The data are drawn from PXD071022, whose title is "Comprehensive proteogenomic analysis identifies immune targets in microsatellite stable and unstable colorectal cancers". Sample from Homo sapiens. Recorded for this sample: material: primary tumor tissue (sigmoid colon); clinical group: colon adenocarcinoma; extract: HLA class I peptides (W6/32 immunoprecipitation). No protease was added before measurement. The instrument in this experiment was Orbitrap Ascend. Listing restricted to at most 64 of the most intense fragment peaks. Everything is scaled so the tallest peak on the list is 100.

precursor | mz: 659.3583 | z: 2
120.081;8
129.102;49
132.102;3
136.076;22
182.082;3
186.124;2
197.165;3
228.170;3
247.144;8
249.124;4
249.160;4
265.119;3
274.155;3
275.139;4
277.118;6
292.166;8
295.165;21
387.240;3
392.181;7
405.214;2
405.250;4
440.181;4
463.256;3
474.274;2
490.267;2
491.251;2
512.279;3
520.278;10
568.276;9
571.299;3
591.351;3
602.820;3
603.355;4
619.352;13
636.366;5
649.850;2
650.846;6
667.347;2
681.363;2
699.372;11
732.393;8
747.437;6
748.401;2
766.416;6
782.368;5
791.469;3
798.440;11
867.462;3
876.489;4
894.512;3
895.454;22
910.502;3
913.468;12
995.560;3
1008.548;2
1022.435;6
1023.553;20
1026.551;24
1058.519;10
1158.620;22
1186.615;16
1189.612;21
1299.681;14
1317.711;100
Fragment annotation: 120.08 -> immonium F, 132.10 -> y1, 136.08 -> immonium Y, 228.17 -> internal VK, 249.12 -> internal FE-CO, 274.16 -> b2-H2O, 275.14 -> b2-NH3, 277.12 -> internal FE, 292.17 -> b2, 295.17 -> y2, 387.24 -> b3-H2O, 392.18 -> internal YLD, 405.21 -> internal KFE, 405.25 -> b3, 440.18 -> internal FEY, 490.27 -> internal DVKF, 491.25 -> internal YLDV, 512.28 -> b8++, 520.28 -> b4, 568.28 -> internal KFEY, 591.35 -> a5, 619.35 -> b5, 650.85 -> precursor-NH3++, 681.36 -> y5-H2O, 699.37 -> y5, 747.44 -> b6, 798.44 -> y6, 894.51 -> b7, 895.45 -> y7-H2O, 913.47 -> y7, 995.56 -> a8, 1008.55 -> y8-H2O, 1023.55 -> b8, 1026.55 -> y8, 1158.62 -> a9, 1186.62 -> b9, 1189.61 -> y9, 1317.71 -> precursor
Best candidate: KYLDVKFEYL
Confidence: 0.99
Competing matches: n/a
Modifications: none
Theoretical neutral mass: 1316.7016 Da
Share of listed intensity explained: 73%
Cleavages seen: 9 of 9
Observed mass: 1316.702 Da
Stretches of unproven order: none